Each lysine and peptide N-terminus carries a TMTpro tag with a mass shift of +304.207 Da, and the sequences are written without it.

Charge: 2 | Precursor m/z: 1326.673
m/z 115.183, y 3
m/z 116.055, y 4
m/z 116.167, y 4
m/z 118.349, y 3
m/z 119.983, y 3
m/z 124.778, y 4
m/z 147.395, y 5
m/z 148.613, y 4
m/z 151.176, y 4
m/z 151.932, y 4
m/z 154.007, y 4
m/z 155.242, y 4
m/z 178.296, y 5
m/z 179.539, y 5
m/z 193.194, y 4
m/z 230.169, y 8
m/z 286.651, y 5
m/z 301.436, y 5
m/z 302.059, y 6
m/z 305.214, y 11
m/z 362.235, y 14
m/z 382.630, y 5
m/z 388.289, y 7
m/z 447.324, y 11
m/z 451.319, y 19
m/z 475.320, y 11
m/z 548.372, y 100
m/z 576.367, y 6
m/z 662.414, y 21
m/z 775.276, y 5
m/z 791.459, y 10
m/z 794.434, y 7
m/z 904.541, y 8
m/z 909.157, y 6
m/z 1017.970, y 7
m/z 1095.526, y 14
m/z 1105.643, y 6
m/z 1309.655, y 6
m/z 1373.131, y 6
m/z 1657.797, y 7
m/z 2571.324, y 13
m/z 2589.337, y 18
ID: GITW(+31.99)GEDTLM(+15.99)EYLENPK
Assignment confidence: fairly confident, 90%
Competing matches: n/a
Mods: dioxidation on W4 and oxidation on M10
Molecular formula: C105[13C]14H184N22[15N]4O39S
Explained intensity: 59%
Bond coverage: 11 of 16
From protein: Cytochrome c, somatic (Cycs, P62897)
Protein positions: 57-73
Species: Mus musculus
Measured neutral mass: 2651.331 Da
Order not shown by the fragments: G5-D7, T8-L9, M10-Y12
Fragment matches:
ion	m/z
y1	451.319
y2	548.372
y3	662.414
y4	791.459
y5	904.541
b1	362.235
b2	475.320
b3	576.367
b4	794.434
b7	1095.526
b9	1309.655
a2	447.324
cleaved tag	305.214

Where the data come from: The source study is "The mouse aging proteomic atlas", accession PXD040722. The analysed material came from Mus musculus. Sample conditions: strain: C57BL/6J; genotype: wild type; mixed in run: ages 6, 15, 24 and 30 months. Digestion: trypsin. The experiment used Orbitrap Fusion Lumos as its mass spectrometer.